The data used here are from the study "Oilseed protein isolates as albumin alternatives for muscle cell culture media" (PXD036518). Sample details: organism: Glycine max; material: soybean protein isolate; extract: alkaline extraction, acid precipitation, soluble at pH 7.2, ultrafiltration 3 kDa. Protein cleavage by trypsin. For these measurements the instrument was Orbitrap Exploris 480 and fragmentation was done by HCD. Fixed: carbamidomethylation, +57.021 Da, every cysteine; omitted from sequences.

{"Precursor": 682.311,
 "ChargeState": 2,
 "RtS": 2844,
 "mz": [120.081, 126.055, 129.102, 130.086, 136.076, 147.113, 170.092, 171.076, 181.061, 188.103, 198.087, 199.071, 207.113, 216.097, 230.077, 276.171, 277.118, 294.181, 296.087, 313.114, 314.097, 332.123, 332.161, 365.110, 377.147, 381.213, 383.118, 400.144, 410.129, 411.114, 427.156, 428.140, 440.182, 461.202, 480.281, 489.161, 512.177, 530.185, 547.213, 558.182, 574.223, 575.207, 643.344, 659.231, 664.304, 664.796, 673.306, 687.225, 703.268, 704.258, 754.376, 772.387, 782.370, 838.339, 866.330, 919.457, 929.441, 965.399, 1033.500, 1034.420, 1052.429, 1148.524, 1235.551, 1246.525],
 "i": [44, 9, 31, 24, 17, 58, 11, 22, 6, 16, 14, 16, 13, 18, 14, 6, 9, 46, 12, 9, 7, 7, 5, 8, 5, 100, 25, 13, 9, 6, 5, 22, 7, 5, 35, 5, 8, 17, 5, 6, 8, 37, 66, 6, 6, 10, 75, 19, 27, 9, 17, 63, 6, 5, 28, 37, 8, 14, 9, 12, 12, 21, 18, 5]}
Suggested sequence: QSDNFEYVSFK
Chance of being right: 99%
Calculated mass: 1362.6092 Da | Bond coverage: 10 of 10 | Order taken from the database: none
Peak identities:
ion	m/z
imm. F	120.08
y(1)-H2O	129.10
y(1)-NH3	130.09
imm. Y	136.08
y(1)	147.11
a(2)	188.10
b(2)-H2O	198.09
b(2)-NH3	199.07
b(2)	216.10
internal DN	230.08
y(2)-H2O	276.17
internal FE	277.12
y(2)	294.18
b(3)-H2O	313.11
b(3)-NH3	314.10
internal DNF	377.15
y(3)	381.21
b(4)-H2O	427.16
b(4)-NH3	428.14
internal FEY	440.18
y(4)	480.28
b(5)-H2O	574.22
b(5)-NH3	575.21
y(5)	643.34
prec-H2O^2	673.31
b(6)-H2O	703.27
b(6)-NH3	704.26
y(6)-H2O	754.38
y(6)	772.39
b(7)-H2O	866.33
y(7)	919.46
b(8)-H2O	965.40
y(8)	1033.50
b(9)-H2O	1052.43
y(9)	1148.52
y(10)	1235.55